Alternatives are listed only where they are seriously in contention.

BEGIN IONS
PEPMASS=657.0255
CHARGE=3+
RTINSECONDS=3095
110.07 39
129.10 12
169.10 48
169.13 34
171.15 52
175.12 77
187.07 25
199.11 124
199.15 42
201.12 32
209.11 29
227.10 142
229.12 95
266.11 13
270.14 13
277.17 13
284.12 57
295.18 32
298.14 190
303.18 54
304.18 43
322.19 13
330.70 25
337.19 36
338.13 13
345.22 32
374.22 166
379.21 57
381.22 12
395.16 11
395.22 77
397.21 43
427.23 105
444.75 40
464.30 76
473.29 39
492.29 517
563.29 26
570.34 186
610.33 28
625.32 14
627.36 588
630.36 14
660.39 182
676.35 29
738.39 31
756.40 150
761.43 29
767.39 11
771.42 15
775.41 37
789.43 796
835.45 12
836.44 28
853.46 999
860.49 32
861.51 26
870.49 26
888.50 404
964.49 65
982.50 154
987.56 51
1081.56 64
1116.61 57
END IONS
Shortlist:
1. HALGLPAEVVEPEGPVAQR: confident, 99%
Modifications: none | Molecular formula: C87H141N25O27 | Calculated monoisotopic mass: 1968.0429 Da | Precursor error: +6.0 ppm | Order taken from the database: H1-A2
Assignments: 110.07 -> H immonium, 169.10 -> internal PA, 171.15 -> internal VV-CO, 175.12 -> y1, 187.07 -> internal EG, 199.11 -> internal EP-CO, 199.15 -> internal VV, 201.12 -> internal EV-CO, 209.11 -> b2, 227.10 -> internal EP, 229.12 -> internal EV, 266.11 -> internal PEG-H2O, 284.12 -> internal PEG, 295.18 -> b6^2, 298.14 -> internal PAE, 303.18 -> y2, 304.18 -> b3-H2O, 322.19 -> b3, 330.70 -> b7^2, 374.22 -> y3, 379.21 -> b4, 395.22 -> b8^2, 397.21 -> internal PAEV, 427.23 -> y8^2, 444.75 -> b9^2, 464.30 -> a5, 473.29 -> y4, 492.29 -> b5, 570.34 -> y5, 610.33 -> y6-NH3, 625.32 -> internal PAEVVE, 627.36 -> y6, 660.39 -> b7, 738.39 -> y7-H2O, 756.40 -> y7, 761.43 -> a8, 771.42 -> b8-H2O, 789.43 -> b8, 835.45 -> y8-H2O, 853.46 -> y8, 870.49 -> b9-H2O, 888.50 -> b9, 964.49 -> y9-H2O, 982.50 -> y9, 987.56 -> b10, 1081.56 -> y10, 1116.61 -> b11

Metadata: Organism(s): Homo sapiens. The experiment used HCD for fragmentation.